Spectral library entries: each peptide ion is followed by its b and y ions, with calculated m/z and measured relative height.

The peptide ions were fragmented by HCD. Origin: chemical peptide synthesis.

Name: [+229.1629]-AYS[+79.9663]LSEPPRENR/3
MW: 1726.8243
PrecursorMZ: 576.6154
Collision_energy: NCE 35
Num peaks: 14
175.119 10 y1
289.162 16 y2
301.207 5 b1
336.183 3 y5 2+
384.709 100 y6 2+
418.204 2 y3
449.230 1 y7 2+
464.271 4 b2
492.746 2 y8 2+
549.289 10 y9 2+
671.358 9 y5
720.342 2 b10 2+
768.411 2 y6
960.428 1 b6

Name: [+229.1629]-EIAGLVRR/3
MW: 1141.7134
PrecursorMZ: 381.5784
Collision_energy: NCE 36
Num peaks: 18
166.114 1 y2 2+
175.119 89 y1
215.648 4 y3 2+
272.190 1 y4 2+
300.701 7 y5 2+
331.220 24 y2
336.219 12 y6 2+
359.213 100 b1
392.761 35 y7 2+
430.288 5 y3
472.297 70 b2
484.808 4 b7 2+
543.334 24 b3
600.355 60 b4
671.431 13 y6
713.440 12 b5
784.515 4 y7
812.508 3 b6

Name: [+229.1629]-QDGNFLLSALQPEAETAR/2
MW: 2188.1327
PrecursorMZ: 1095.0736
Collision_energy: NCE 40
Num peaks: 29
175.119 53 y1
246.156 16 y2
347.204 36 y3
358.229 49 b1
473.256 100 b2
476.246 7 y4
530.277 19 b3
547.283 67 y5
644.320 78 b4
676.326 4 y6
773.379 71 y7
791.389 99 b5
901.437 18 y8
904.473 79 b6
1014.521 22 y9
1017.557 41 b7
1085.559 23 y10
1104.589 30 b8
1172.591 51 y11
1175.626 26 b9
1285.675 37 y12
1288.710 15 b10
1398.759 24 y13
1416.768 12 b11
1545.827 15 y14
1642.864 7 b13
1659.870 8 y15
1716.891 58 y16
1831.918 14 y17

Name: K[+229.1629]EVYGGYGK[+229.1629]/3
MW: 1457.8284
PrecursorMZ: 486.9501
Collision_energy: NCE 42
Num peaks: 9
376.276 22 y1
433.297 94 y2
487.308 100 b2
586.376 30 b3
596.361 10 y3
653.382 13 y4
710.403 25 y5
863.482 5 b6
873.467 3 y6

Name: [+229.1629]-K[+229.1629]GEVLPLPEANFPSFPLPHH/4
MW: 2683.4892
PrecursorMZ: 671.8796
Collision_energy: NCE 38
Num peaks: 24
156.077 23 y1
293.136 4 y2
300.666 1 y5 2+
387.250 12 b3 2+
390.188 39 y3
436.784 14 b4 2+
466.243 3 y8 2+
493.326 57 b5 2+
503.272 2 y4
541.852 30 b6 2+
587.428 2 b1
598.394 100 b7 2+
600.325 20 y5
646.921 1 b8 2+
711.442 19 b9 2+
746.961 9 b10 2+
773.492 3 b3
803.982 7 b11 2+
834.426 5 y7
872.561 6 b4
931.478 16 y8
985.645 14 b5
1082.697 1 b6
1195.781 10 b7

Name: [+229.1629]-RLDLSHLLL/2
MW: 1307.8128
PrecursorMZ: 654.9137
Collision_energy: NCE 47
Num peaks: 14
132.102 1 y1
245.186 4 y2
364.237 8 b4 2+
386.271 11 b1
407.753 24 b5 2+
462.282 100 y8 2+
476.282 21 b6 2+
499.355 3 b2
532.824 1 b7 2+
614.382 39 b3
727.466 10 b4
814.498 25 b5
923.556 13 y8
951.557 5 b6

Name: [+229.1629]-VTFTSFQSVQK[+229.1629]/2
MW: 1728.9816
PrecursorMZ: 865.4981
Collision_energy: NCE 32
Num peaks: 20
329.239 100 b1
376.276 74 y1
430.286 53 b2
504.334 65 y2
577.355 38 b3
603.403 23 y3
678.402 32 b4
690.435 47 y4
765.434 27 b5
818.493 27 y5
912.503 22 b6
965.562 25 y6
1040.561 31 b7
1052.594 37 y7
1127.593 26 b8
1153.641 37 y8
1226.662 17 b9
1300.710 25 y9
1354.720 17 b10
1401.758 64 y10

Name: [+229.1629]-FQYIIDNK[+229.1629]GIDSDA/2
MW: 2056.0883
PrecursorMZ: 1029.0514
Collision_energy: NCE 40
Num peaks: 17
377.239 76 b1
505.297 100 b2
668.361 76 b3
740.932 2 b8 2+
769.443 6 b9 2+
781.445 38 b4
825.985 2 b10 2+
883.498 4 b11 2+
894.529 11 b5
934.504 7 y7
984.528 3 b13 2+
1009.556 25 b6
1048.547 13 y8
1123.599 4 b7
1163.574 6 y9
1276.658 4 y10
1389.742 2 y11

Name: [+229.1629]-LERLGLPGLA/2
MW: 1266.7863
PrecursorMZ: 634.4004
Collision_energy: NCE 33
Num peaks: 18
203.139 22 y2
260.160 5 y3
343.254 23 b1
357.213 100 y4
399.755 11 b5 2+
456.297 45 b6 2+
463.277 4 y9 2+
470.297 7 y5
472.297 13 b2
504.824 21 b7 2+
533.335 55 b8 2+
589.877 96 b9 2+
628.398 12 b3
796.504 11 y8
798.503 9 b5
911.588 37 b6
925.547 11 y9
1065.662 8 b8

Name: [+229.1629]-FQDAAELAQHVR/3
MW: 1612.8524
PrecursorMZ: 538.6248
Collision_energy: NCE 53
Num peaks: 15
175.119 32 y1
206.127 4 y3 2+
274.187 13 y2
377.239 32 b1
411.246 14 y3
505.297 22 b2
539.305 5 y4
610.342 12 y5
619.318 4 y11 2+
620.324 100 b3
691.361 22 b4
723.426 4 y6
762.398 9 b5
852.469 1 y7
891.441 4 b6

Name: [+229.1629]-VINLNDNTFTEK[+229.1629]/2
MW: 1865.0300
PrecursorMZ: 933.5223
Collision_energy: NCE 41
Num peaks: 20
329.239 100 b1
376.276 40 y1
442.323 39 b2
505.318 19 y2
556.366 56 b3
606.366 23 y3
669.450 12 b4
753.434 14 y4
783.493 8 b5
854.482 8 y5
898.520 16 b6
968.525 10 y6
1012.562 8 b7
1083.552 3 y7
1113.610 3 b8
1197.595 3 y8
1260.679 1 b9
1310.679 2 y9
1424.722 1 y10
1537.806 1 y11

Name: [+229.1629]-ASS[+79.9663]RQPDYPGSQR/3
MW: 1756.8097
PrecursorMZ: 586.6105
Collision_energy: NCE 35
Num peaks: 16
175.119 38 y1
272.646 9 y5 2+
301.207 5 b1
303.178 2 y2
390.210 3 y3
420.202 4 b5 2+
447.231 7 y4
460.217 9 y8 2+
526.242 12 b7 2+
544.284 100 y5
602.297 9 y10 2+
607.774 6 b8 2+
707.347 74 y6
822.374 7 y7
919.427 27 y8
1047.485 6 y9

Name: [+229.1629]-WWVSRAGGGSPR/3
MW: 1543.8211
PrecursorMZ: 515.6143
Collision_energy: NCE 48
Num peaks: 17
175.119 76 y1
272.172 37 y2
359.204 9 y3
379.207 4 y8 2+
416.250 100 b1
422.723 4 y9 2+
472.257 7 y10 2+
472.769 7 b5 2+
530.268 44 y6
565.297 11 y11 2+
593.820 7 b9 2+
601.305 48 y7
602.329 61 b2
637.336 4 b10 2+
685.862 2 b11 2+
701.397 19 b3
788.429 7 b4